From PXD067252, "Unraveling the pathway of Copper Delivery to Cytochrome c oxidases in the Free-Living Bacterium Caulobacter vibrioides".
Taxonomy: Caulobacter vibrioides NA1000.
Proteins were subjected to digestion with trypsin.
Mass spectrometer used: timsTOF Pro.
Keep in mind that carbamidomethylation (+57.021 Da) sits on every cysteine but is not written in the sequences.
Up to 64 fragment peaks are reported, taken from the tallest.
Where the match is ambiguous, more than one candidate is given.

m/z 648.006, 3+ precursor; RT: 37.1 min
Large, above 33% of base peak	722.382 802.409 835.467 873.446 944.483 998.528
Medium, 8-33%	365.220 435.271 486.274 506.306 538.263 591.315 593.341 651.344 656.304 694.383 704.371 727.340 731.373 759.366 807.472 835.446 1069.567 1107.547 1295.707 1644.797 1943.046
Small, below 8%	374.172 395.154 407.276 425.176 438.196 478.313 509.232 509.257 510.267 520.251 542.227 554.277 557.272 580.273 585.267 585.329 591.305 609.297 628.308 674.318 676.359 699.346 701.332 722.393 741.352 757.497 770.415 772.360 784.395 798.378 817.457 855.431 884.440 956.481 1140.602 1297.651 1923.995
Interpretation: ALLHASELYAAAT(-h2o)GPEFAK
Confidence: 0.85
Also possible: another sequence or form (0.15)
Elemental formula: C90H136N22O26 | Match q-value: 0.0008 | Source protein: Dihydrolipoyl dehydrogenase (CCNA_00346, A0A0H3C3C8) | Protein positions: 52-70 | Organism: Caulobacter vibrioides | Precursor neutral mass: 1940.996 Da | Stretches of unproven order: A1-L3, T13-G14, P15-E16, F17-K19
Labelled peaks: y3 = 365.22, internal PEF = 374.17, a4 = 407.28, internal HASE = 425.18, b4 = 435.27, a5 = 478.31, b5 = 506.31, y11++ = 554.28, y5 = 591.32, b6 = 593.34, b14++ = 676.36, a7 = 694.38, b7-H2O = 704.37, b7 = 722.38, y7 = 731.37, y8-H2O = 784.40, y8 = 802.41, a8 = 807.47, b8-H2O = 817.46, b8 = 835.47, y9-H2O = 855.43, y9 = 873.45, y10 = 944.48, b9 = 998.53, b10 = 1069.57, y11 = 1107.55, b11 = 1140.60, y16 = 1644.80